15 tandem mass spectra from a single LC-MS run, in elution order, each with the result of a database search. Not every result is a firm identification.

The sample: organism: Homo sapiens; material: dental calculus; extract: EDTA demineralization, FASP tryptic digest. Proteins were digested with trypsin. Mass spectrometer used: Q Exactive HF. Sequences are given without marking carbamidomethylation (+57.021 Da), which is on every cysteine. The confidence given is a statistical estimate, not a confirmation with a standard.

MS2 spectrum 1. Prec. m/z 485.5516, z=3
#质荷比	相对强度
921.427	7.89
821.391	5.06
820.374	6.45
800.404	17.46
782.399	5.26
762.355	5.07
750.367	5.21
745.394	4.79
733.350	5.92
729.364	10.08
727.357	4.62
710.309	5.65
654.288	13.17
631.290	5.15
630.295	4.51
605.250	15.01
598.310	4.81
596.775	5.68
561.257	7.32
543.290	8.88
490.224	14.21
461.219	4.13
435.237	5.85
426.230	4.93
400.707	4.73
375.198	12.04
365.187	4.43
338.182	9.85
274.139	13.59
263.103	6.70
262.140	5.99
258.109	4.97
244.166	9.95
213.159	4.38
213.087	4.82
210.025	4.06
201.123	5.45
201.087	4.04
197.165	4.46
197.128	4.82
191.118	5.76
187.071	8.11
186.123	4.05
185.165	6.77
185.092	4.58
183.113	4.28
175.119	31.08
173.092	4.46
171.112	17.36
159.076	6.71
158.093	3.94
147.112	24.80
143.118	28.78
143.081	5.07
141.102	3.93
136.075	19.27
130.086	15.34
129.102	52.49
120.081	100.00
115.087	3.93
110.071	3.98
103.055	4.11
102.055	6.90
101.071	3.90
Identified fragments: 175.119 -> y1+ +R, 375.198 -> y3+ +AE, 490.224 -> y4+ +D, 605.250 -> y5+ +D, 733.350 -> y6+ +K, 820.374 -> y7+ +S, 921.427 -> y8+ +T, 461.219 -> y8++, 561.257 -> y10++ +AE, 596.775 -> y11++ +A, 654.288 -> y12++ +N(+0.98), 263.103 -> b2+ +FN(+0.98), 158.093 -> y1-NH3+, 258.109 -> N(+0.98)AA internal, 102.055 -> Imm-E, 120.081 -> Imm-F
Likeliest peptide: FN(+0.98)AAETSKDDAER (0.99)
Backbone bonds with an ion: 10 of 12

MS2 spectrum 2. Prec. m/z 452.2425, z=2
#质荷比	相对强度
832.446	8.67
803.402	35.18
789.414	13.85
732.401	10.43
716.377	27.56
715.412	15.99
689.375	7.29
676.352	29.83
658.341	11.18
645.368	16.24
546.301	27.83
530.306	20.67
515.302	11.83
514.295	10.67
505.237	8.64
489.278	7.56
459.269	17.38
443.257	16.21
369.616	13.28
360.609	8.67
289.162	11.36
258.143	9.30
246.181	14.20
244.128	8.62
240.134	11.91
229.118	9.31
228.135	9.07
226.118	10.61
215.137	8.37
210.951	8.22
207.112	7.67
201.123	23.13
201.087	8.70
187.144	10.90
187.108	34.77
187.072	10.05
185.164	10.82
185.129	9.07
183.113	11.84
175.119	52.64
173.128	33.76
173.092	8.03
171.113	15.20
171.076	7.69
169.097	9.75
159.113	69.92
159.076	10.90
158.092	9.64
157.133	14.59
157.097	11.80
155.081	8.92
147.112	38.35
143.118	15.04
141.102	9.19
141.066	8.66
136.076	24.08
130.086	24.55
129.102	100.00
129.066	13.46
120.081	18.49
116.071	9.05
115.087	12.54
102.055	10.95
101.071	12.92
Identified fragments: 175.119 -> y1+ +R, 289.162 -> y3+ +GG, 459.269 -> y5+ +GI, 530.306 -> y6+ +A, 716.377 -> y8+ +GE, 803.402 -> y9+ +S, 187.108 -> b2+ +VS, 244.128 -> b3+ +G, 158.092 -> y1-NH3+, 169.097 -> b2-H2O+, 226.118 -> b3-H2O+, 159.113 -> a2+, 228.135 -> GIG internal, 102.055 -> Imm-E
Likeliest peptide: VSGEAGIGGR isolated at M+1 (0.99)
Backbone bonds with an ion: 7 of 9

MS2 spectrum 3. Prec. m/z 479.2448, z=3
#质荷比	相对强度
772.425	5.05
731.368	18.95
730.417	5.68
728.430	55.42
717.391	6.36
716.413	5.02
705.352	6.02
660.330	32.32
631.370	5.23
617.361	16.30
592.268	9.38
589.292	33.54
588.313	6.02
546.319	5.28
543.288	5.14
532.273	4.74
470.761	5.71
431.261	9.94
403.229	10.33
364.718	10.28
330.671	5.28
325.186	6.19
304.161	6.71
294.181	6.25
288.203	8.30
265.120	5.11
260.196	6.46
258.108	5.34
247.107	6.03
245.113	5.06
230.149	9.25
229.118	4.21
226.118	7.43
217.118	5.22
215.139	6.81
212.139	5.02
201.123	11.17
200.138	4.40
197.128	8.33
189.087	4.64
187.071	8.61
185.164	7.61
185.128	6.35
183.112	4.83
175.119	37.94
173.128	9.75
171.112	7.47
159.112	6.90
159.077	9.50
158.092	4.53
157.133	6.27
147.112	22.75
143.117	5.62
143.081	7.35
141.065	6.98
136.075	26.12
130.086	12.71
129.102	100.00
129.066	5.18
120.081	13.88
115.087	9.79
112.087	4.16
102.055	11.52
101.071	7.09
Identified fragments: 175.119 -> y1+ +R, 304.161 -> y2+ +E, 403.229 -> y3+ +V, 532.273 -> y4+ +Q(+0.98), 589.292 -> y5+ +G, 660.330 -> y6+ +A, 330.671 -> y6++, 731.368 -> y7+ +A, 592.268 -> b5+, 705.352 -> b6+ +L, 158.092 -> y1-NH3+, 258.108 -> AGQ(+0.98) internal, 101.071 -> Imm-Q, 102.055 -> Imm-E, 112.087 -> Imm-R-NH3, 136.075 -> Imm-Y
Likeliest peptide: YKGDQLAAGQ(+0.98)VER (0.98)
Backbone bonds with an ion: 8 of 12

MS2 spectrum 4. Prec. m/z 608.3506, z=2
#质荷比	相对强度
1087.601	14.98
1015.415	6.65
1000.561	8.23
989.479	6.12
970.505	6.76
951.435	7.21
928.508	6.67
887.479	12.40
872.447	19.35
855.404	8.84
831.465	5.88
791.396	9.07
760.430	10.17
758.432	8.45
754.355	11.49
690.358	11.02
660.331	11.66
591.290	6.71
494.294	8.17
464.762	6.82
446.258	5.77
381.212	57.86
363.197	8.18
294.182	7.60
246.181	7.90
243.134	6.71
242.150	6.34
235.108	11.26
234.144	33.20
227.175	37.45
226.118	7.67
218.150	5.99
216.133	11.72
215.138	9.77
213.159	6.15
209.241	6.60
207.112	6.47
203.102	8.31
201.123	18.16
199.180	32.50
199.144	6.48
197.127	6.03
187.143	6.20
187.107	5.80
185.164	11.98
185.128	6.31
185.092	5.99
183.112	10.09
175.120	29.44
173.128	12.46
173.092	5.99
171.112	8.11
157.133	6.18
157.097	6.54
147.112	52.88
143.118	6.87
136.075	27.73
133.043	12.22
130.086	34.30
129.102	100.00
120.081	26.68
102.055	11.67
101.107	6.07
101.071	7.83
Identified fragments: 147.112 -> y1+ +K, 246.181 -> y2+ +V, 446.258 -> y4+ +EA, 758.432 -> y7+ +ALQ, 887.479 -> y8+ +E, 1000.561 -> y9+ +I, 1087.601 -> y10+ +S, 216.133 -> b2+ +KS, 970.505 -> b9+, 129.102 -> y1-H2O+, 130.086 -> y1-NH3+, 101.107 -> a1+, 101.071 -> Imm-Q, 102.055 -> Imm-E
Likeliest peptide: KSIEALQEAVK (0.99)
Backbone bonds with an ion: 7 of 10

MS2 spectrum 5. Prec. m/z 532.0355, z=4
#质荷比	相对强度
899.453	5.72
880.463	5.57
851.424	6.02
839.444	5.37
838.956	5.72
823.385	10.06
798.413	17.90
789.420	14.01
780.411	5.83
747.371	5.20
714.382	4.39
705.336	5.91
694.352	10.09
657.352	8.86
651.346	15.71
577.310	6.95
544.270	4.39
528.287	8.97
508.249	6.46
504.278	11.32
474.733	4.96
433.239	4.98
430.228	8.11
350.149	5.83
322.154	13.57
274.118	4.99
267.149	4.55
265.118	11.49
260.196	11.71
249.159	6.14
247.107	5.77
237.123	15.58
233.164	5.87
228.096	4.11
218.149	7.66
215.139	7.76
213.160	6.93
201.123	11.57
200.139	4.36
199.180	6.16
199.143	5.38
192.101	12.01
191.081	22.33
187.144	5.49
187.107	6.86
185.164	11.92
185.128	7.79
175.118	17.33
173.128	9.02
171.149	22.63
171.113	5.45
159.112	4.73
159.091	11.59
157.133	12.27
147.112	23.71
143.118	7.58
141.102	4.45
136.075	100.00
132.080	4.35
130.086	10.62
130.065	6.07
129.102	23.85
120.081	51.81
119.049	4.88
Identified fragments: 147.112 -> y1+ +K, 218.149 -> y2+ +A, 237.123 -> b5++, 544.270 -> b6+ +A, 129.102 -> y1-H2O+, 130.086 -> y1-NH3+, 200.139 -> y2-H2O+, 201.123 -> y2-NH3+, 120.081 -> Imm-F
Likeliest peptide: KDTGAAFATGAGTVITMNKAAK isolated at M+1 (0.45)

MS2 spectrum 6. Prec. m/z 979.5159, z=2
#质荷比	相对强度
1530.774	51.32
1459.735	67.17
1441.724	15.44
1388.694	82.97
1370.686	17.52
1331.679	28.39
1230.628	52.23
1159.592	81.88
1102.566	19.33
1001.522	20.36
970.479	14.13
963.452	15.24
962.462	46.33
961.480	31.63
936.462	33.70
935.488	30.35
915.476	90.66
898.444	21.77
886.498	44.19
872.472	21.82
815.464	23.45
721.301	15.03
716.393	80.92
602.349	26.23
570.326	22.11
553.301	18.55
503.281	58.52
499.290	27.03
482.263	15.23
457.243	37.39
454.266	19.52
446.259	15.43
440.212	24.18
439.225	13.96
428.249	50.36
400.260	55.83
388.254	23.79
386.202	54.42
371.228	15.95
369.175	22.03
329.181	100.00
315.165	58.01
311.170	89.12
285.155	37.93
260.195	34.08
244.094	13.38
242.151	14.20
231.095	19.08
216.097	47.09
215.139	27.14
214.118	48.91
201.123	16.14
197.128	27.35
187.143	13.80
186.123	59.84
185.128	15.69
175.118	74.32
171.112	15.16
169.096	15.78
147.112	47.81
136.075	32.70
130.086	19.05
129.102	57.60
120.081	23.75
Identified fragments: 175.118 -> y1+ +R, 1388.694 -> y14+, 1459.735 -> y15+ +A, 1530.774 -> y16+ +A, 428.249 -> b4+, 499.290 -> b5+ +A, 570.326 -> b6+ +A, 1370.686 -> y14-H2O+, 1441.724 -> y15-H2O+, 482.263 -> b5-NH3+, 553.301 -> b6-NH3+, 201.123 -> a2+, 214.118 -> AAA internal, 242.151 -> AVA internal, 311.170 -> AAAP internal, 315.165 -> DAK internal, 386.202 -> DAKA internal, 120.081 -> Imm-F
Likeliest peptide: LDAKAAEAAAPAVAAFM(+15.99)APR (0.60)

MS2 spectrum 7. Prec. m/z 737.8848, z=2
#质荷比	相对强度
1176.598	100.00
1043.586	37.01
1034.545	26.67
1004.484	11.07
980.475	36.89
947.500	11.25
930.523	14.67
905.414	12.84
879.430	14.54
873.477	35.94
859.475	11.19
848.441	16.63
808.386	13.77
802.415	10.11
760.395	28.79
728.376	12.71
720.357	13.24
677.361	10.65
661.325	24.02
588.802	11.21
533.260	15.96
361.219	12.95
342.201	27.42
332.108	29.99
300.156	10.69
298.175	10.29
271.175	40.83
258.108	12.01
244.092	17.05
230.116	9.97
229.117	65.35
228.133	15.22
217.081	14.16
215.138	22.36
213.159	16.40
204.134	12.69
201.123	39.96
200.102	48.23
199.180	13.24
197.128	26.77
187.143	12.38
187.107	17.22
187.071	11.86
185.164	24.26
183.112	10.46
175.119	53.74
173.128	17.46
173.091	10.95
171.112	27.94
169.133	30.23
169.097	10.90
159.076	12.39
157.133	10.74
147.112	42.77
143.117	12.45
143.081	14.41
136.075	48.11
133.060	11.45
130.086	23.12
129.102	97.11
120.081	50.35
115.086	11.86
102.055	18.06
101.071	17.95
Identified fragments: 175.119 -> y1+ +R, 361.219 -> y3+ +VS, 661.325 -> y6+ +QGN(+0.98), 808.386 -> y7+ +F, 879.430 -> y8+ +A, 980.475 -> y9+ +T, 1176.598 -> y11+ +PV, 588.802 -> y11++, 143.081 -> b2+ +AA, 200.102 -> b3+ +G, 115.086 -> a2+, 228.133 -> AGV internal, 298.175 -> PVT internal, 101.071 -> Imm-Q, 120.081 -> Imm-F
Likeliest peptide: AAGVPVTAFQGN(+0.98)VSR (0.95)
Backbone bonds with an ion: 9 of 14

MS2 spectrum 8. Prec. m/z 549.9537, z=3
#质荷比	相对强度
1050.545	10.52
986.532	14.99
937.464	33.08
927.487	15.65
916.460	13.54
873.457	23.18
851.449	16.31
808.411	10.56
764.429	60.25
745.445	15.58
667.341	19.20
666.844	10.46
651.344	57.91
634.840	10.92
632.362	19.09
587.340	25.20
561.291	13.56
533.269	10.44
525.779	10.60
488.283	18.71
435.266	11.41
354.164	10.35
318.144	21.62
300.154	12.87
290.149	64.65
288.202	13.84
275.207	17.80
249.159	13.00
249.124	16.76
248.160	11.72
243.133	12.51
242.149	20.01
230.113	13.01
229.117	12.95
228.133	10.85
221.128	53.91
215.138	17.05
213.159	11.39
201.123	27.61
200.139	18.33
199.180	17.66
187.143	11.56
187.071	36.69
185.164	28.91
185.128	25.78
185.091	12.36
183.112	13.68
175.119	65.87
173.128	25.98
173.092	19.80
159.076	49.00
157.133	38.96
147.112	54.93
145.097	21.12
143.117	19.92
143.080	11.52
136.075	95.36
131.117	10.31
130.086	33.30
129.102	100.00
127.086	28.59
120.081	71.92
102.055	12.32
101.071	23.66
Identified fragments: 175.119 -> y1+ +R, 290.149 -> y2+ +D, 488.283 -> y4+ +VV, 587.340 -> y5+ +V, 561.291 -> y11++, 242.149 -> b2+ +QI, 101.071 -> a1+, 102.055 -> Imm-E, 136.075 -> Imm-Y
Likeliest peptide: QIAVNAGYEGGVVVDR isolated at M+1 (0.25); or QIAVN(+0.98)AGYEGGVVVDR (0.10)

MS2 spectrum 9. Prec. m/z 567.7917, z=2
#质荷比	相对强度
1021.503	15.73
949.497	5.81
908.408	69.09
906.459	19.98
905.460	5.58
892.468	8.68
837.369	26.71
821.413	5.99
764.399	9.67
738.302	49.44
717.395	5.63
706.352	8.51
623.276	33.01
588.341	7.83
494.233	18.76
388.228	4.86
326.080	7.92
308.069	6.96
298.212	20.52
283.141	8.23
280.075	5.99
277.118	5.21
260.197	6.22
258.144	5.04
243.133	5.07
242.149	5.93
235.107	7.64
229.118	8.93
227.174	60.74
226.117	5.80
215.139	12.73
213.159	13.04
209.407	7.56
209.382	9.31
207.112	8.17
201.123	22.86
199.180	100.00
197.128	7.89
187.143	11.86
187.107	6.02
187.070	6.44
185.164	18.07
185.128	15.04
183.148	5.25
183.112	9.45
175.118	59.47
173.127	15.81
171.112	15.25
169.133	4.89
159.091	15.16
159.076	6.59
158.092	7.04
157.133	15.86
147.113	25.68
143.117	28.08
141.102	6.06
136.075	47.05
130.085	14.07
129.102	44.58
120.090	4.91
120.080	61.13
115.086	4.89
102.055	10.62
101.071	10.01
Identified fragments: 175.118 -> y1+ +R, 494.233 -> y4+ +GFD, 623.276 -> y5+ +Q(+0.98), 738.302 -> y6+ +D, 837.369 -> y7+ +V, 908.408 -> y8+ +A, 227.174 -> b2+ +LL, 298.212 -> b3+ +A, 158.092 -> y1-NH3+, 199.180 -> a2+, 143.117 -> AV-CO internal, 157.133 -> LA-CO internal, 159.076 -> Q(+0.98)G-CO internal, 171.112 -> AV internal, 185.128 -> LA internal, 187.070 -> Q(+0.98)G internal, 120.080 -> Imm-F
Likeliest peptide: LLAVDQ(+0.98)GFDR (0.99)
Backbone bonds with an ion: 6 of 9

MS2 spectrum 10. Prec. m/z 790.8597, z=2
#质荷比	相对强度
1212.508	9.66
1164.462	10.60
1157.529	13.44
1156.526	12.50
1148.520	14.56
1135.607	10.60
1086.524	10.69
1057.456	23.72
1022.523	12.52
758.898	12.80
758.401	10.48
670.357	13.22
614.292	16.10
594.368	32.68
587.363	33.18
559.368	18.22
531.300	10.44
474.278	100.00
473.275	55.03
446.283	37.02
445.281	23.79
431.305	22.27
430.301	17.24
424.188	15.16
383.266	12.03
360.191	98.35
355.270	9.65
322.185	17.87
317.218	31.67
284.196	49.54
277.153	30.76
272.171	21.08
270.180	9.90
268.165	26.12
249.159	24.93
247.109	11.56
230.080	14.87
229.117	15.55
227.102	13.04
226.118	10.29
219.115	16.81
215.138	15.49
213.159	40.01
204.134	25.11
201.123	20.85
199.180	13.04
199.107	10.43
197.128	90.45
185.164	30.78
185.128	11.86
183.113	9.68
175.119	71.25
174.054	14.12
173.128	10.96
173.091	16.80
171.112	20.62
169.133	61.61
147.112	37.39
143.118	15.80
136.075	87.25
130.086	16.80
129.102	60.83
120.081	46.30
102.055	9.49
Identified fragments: 175.119 -> y1+ +R, 322.185 -> y2+ +F, 614.292 -> y4+ +YE, 1057.456 -> y9+, 1156.526 -> y10+ +V, 277.153 -> b2+ +IY, 424.188 -> b3+ +M(+15.99), 360.191 -> b3-CH4SO+, 249.159 -> a2+, 102.055 -> Imm-E, 120.081 -> Imm-F, 136.075 -> Imm-Y, 1157.529 -> y10+ M+1
Likeliest peptide: IYM(+15.99)VGAEADYEFR isolated at M+1 (0.75)

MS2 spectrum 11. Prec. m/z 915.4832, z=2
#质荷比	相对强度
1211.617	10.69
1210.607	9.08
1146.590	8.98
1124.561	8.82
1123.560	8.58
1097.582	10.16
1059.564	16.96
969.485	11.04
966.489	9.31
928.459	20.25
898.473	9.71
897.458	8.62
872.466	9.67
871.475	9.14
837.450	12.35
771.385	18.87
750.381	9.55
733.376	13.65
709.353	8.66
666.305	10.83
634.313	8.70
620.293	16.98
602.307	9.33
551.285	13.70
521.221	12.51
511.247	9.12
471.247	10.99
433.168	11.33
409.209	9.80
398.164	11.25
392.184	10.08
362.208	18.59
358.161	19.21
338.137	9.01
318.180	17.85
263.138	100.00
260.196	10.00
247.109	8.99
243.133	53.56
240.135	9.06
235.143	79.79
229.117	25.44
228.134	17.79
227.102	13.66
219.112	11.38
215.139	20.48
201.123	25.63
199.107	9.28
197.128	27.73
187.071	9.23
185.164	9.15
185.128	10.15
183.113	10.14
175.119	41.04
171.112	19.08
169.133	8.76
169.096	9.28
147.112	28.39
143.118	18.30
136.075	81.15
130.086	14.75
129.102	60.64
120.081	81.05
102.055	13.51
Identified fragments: 771.385 -> y7+, 969.485 -> y9+ +PT, 1097.582 -> y10+ +K, 263.138 -> b2+ +VY, 362.208 -> b3+ +V, 620.293 -> b5+ +EE, 733.376 -> b6+ +L, 1059.564 -> b9+ +KPT, 243.133 -> y2-H2O+, 471.247 -> y4-NH3+, 235.143 -> a2+, 358.161 -> VEE internal, 392.184 -> YVE internal, 398.164 -> PEGN internal, 511.247 -> PEGNL internal, 521.221 -> YVEE internal, 102.055 -> Imm-E, 136.075 -> Imm-Y
Likeliest peptide: VYVEELKPTPEGNLEI (0.85)
Backbone bonds with an ion: 6 of 15

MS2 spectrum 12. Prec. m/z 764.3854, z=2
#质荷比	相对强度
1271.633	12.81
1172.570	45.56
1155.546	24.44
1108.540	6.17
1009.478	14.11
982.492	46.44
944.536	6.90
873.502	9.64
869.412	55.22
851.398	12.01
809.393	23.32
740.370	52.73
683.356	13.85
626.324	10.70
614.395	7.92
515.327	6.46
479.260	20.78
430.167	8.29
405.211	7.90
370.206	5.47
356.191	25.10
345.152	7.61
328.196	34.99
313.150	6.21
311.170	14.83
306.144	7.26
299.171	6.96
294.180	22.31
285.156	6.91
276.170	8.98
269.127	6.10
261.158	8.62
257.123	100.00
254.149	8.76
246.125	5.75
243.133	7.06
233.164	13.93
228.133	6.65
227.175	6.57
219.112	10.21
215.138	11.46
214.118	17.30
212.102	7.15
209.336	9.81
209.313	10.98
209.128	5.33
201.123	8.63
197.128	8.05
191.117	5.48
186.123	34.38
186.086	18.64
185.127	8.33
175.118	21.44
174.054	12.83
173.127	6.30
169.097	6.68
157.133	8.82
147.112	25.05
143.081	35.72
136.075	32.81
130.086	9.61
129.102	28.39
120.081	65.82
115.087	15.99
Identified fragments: 175.118 -> y1+ +R, 809.393 -> y7+, 1009.478 -> y9+ +AE, 1108.540 -> y10+ +V, 215.138 -> b2+ +IT, 197.128 -> b2-H2O+, 254.149 -> b3-H2O+, 120.081 -> Imm-F
Likeliest peptide: ITGFVAEPGGFEFR isolated at M+1 (0.80)

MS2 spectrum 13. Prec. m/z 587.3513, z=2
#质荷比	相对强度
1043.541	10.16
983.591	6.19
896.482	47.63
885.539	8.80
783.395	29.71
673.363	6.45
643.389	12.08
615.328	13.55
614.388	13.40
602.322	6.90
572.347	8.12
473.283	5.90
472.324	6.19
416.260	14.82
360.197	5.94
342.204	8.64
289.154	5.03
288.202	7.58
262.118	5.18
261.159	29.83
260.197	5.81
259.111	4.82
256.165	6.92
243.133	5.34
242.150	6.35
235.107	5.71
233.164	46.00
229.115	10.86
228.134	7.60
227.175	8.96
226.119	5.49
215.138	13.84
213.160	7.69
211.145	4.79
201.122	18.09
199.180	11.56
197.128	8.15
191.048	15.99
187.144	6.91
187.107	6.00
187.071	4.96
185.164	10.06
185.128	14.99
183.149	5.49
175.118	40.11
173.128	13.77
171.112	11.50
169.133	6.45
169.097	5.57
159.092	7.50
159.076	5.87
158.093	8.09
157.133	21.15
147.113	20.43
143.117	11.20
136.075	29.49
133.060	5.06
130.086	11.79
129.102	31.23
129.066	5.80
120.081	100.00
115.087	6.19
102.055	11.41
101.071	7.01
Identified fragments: 175.118 -> y1+ +R, 360.197 -> y4+ +GAG, 473.283 -> y5+ +I, 572.347 -> y6+ +V, 643.389 -> y7+ +A, 158.093 -> y1-NH3+, 197.128 -> b2-CH4SO+, 342.204 -> b6-NH3++
Likeliest peptide: M(+15.99)LRIAVIGAGR isolated at M+1 (0.85)
Backbone bonds with an ion: 5 of 10

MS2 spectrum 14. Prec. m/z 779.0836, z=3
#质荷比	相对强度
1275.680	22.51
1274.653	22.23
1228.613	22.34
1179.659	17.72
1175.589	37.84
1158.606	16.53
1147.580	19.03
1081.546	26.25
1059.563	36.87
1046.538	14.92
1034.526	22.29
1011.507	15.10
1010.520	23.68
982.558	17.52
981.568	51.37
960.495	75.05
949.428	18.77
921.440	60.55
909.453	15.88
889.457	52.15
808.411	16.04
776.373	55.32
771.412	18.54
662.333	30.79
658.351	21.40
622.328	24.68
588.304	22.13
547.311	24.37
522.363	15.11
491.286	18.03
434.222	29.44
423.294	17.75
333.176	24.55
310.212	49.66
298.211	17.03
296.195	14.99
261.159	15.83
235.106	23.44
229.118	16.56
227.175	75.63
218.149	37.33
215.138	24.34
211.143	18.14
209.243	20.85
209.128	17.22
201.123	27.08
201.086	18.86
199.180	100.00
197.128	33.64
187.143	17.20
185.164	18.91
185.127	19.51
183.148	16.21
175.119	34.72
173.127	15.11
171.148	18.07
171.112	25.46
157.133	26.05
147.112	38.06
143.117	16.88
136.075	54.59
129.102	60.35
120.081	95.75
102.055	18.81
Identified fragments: 147.112 -> y1+ +K, 333.176 -> y3+ +AD, 960.495 -> y18++, 1059.563 -> b10+, 1274.653 -> b13+ +GSA, 129.102 -> y1-H2O+, 102.055 -> Imm-E
Likeliest peptide: NTVVVMTSNIGSAEIQRLSADK isolated at M+2 (0.50)

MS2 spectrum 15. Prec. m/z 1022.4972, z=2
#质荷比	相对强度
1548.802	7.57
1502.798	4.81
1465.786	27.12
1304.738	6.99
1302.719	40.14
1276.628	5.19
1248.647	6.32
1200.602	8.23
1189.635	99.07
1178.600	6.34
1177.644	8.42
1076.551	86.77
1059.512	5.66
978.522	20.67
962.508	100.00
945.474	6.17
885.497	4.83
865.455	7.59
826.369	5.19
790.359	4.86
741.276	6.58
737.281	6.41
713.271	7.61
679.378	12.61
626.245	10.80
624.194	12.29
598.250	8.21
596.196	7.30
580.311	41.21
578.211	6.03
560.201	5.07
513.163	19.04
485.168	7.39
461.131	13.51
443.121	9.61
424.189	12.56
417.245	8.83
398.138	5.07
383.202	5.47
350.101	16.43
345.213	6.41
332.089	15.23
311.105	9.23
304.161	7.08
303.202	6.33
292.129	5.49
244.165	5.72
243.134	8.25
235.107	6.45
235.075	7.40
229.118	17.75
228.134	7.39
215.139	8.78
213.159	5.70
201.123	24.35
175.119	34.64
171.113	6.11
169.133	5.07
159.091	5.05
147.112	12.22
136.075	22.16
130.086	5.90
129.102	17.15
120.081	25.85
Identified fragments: 175.119 -> y1+ +R, 304.161 -> y2+ +E, 417.245 -> y3+ +L, 580.311 -> y4+ +Y, 679.378 -> y5+ +V, 865.455 -> y6+ +W, 962.508 -> y7+ +P, 1076.551 -> y8+ +N, 1189.635 -> y9+ +I, 1302.719 -> y10+ +I, 1465.786 -> y11+ +Y, 229.118 -> b2+ +VE, 578.211 -> b5+ +N(+0.98)SM(+15.99), 741.276 -> b6+ +Y, 945.474 -> y7-NH3+, 560.201 -> b5-H2O+, 790.359 -> b7-CH4SO+, 201.123 -> a2+, 215.139 -> LE-CO internal, 228.134 -> IN internal, 235.075 -> SM(+15.99) internal, 243.134 -> LE internal, 311.105 -> M(+15.99)Y internal, 332.089 -> N(+0.98)SM(+15.99)-H2O internal, 350.101 -> N(+0.98)SM(+15.99) internal, 398.138 -> SM(+15.99)Y internal, 424.189 -> M(+15.99)YI internal, 513.163 -> N(+0.98)SM(+15.99)Y internal, 136.075 -> Imm-Y, 159.091 -> Imm-W
Likeliest peptide: VEN(+0.98)SM(+15.99)YIINPWVYLER isolated at M+1 (0.90)
Backbone bonds with an ion: 12 of 15